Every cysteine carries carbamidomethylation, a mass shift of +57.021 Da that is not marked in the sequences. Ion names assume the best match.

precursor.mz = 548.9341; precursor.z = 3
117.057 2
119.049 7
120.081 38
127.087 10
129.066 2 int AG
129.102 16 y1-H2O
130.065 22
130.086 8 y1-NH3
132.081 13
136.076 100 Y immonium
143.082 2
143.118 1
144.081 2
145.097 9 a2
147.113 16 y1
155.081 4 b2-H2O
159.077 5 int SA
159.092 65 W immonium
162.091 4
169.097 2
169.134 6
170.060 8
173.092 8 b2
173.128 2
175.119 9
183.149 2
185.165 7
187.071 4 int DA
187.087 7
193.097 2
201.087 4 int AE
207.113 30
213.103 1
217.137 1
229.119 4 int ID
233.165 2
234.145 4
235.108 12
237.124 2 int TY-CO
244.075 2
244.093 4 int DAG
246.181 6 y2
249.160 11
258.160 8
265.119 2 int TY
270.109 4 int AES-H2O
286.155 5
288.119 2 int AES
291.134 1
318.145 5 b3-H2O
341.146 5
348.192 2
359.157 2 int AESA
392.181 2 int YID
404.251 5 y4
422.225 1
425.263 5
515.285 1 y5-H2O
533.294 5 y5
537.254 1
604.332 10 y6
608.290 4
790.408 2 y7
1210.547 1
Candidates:
1) ATYIDAGYWAESAVK	99%
Formula: C76H109N17O24
Error: -1.6 ppm
Cleavages seen: 7 of 14
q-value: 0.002
Protein match: Phosphoserine aminotransferase (serC, A0AAW4AWH7)
Position in protein: 114-128
Species: Vibrio anguillarum
Residues the ladder does not order: A1-T2, Y3-Y8, S12-A13

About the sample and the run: Derived from Vibrio anguillarum. Peptides were generated by digestion with trypsin. Recorded with HCD fragmentation (instrument: Q Exactive).